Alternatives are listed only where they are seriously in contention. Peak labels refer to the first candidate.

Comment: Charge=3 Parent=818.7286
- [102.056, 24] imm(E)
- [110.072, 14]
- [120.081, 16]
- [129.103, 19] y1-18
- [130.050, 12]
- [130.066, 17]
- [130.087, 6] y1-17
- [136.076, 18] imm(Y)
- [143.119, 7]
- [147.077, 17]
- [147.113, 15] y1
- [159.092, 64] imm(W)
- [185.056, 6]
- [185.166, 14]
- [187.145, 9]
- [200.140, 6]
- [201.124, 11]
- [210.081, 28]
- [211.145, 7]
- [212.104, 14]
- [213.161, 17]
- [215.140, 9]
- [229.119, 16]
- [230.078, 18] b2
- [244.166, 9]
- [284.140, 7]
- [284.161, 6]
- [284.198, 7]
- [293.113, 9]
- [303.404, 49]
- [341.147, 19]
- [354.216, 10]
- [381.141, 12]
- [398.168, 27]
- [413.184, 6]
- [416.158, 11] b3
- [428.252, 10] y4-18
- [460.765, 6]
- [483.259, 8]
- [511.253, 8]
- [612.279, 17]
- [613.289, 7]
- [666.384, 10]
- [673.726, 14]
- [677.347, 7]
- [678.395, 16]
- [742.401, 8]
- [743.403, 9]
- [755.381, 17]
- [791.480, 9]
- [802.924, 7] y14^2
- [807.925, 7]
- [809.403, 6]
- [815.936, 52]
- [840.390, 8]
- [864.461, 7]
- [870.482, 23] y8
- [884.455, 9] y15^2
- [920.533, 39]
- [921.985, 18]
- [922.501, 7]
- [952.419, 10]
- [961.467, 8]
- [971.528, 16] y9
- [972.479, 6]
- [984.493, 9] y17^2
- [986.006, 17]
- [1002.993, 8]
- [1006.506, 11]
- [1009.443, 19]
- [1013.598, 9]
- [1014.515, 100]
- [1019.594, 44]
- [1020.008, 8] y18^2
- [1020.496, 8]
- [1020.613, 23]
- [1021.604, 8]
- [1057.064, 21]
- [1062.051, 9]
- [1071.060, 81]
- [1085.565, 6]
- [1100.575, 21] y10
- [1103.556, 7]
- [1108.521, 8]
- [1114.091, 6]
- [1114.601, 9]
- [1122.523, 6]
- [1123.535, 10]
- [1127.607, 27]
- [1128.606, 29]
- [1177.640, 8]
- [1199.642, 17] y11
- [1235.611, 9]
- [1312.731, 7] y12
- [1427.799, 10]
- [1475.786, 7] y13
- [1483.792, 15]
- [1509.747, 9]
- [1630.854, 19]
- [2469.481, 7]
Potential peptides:
1. DNWAEAYEYLVETPGNRDALK (confidence 98%)
Formula: C109H160N28O37
Share of listed intensity explained: 20%
Bond coverage: 12 of 20
Precursor neutral mass: 2453.164 Da
Order taken from the database: D1-N2, E5-A6, P14-L20

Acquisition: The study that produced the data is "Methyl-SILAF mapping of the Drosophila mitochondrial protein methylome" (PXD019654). This sample is of Drosophila melanogaster origin. Digest: trypsin. Frag. method: HCD.